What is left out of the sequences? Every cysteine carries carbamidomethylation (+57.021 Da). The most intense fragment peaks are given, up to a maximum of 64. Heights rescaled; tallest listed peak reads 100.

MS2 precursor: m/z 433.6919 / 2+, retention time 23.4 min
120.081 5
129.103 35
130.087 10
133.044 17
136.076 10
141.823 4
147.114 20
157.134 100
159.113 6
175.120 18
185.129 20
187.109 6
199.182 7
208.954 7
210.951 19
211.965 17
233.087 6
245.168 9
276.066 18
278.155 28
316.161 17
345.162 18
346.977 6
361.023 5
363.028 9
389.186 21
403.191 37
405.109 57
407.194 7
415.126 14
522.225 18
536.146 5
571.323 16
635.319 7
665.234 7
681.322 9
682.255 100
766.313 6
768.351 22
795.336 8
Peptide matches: {"ALCDEMK": "almost certain"}
Modified residues: only the fixed ones
Theoretical neutral mass: 865.3674 Da
Intensity explained: 65%
Cleavages seen: 6 of 6
Observed mass: 865.369 Da
Order not shown by the fragments: none
Peak labels:
120.081 5 n/a
129.103 35 y1-H2O+
130.087 10 y1-NH3+
133.044 17 imm(C(cam))
136.076 10 n/a
141.823 4 n/a
147.114 20 y1+
157.134 100 a2+
159.113 6 n/a
175.120 18 n/a
185.129 20 b2+
187.109 6 n/a
199.182 7 n/a
208.954 7 n/a
210.951 19 n/a
211.965 17 n/a
233.087 6 n/a
245.168 9 n/a
276.066 18 internal CD
278.155 28 y2+
316.161 17 n/a
345.162 18 b3+
346.977 6 n/a
361.023 5 n/a
363.028 9 n/a
389.186 21 y3-H2O+
403.191 37 n/a
405.109 57 internal CDE
407.194 7 y3+
415.126 14 n/a
522.225 18 y4+
536.146 5 internal CDEM
571.323 16 n/a
635.319 7 n/a
665.234 7 y5-NH3+
681.322 9 n/a
682.255 100 y5+
766.313 6 n/a
768.351 22 n/a
795.336 8 y6+

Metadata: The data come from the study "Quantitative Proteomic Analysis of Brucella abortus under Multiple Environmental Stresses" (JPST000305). This sample is of Brucella abortus origin. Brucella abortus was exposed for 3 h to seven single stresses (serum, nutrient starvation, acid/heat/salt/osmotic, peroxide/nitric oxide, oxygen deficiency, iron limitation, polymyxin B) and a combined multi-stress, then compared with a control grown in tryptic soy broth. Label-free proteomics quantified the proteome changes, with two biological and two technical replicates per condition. enzyme=trypsin. The instrument in this experiment was Q Exactive.